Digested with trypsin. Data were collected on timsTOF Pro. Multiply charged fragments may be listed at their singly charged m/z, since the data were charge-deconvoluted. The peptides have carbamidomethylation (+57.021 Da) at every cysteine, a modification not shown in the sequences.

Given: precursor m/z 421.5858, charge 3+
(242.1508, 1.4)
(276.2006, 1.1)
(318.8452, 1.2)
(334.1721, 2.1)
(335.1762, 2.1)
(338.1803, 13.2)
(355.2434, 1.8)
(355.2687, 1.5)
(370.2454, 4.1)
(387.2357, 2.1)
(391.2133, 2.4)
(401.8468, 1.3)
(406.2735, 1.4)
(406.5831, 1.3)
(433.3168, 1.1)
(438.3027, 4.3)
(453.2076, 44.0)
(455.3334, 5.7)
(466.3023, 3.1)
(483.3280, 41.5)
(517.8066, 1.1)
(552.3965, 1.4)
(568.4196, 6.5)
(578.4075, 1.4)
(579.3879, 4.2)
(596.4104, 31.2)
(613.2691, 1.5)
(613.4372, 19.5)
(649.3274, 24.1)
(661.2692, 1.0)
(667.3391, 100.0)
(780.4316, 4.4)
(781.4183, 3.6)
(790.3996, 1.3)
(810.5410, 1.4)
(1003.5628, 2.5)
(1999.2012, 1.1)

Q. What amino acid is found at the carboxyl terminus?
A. Arginine, symbol R.

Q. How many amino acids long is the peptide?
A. Peptide length = 9 residues.

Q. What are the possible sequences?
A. KLQLIK[+86.0368]DYR
How sure: high

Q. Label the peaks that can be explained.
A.
y4: 667.34
y3: 453.21
b4: 483.33
b5: 596.41
y4-H2O: 649.33
y2: 338.18
a5: 568.42
a4: 455.33
b5-NH3: 579.39
b3: 370.25
b4-NH3: 466.30
y7-H2O: 1003.56
y4^2: 334.17
b6: 810.54
internal LQ: 242.15

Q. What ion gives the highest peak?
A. The identity of the m/z 667.3391 peak is y4: the last 4 residues (KDYR), charge 1+.

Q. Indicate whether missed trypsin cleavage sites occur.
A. 1, namely after K1.

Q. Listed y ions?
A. y2, y3 and y4.

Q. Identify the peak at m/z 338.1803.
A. The identity of the m/z 338.1803 peak is y2: the last 2 residues (YR), charge 1+.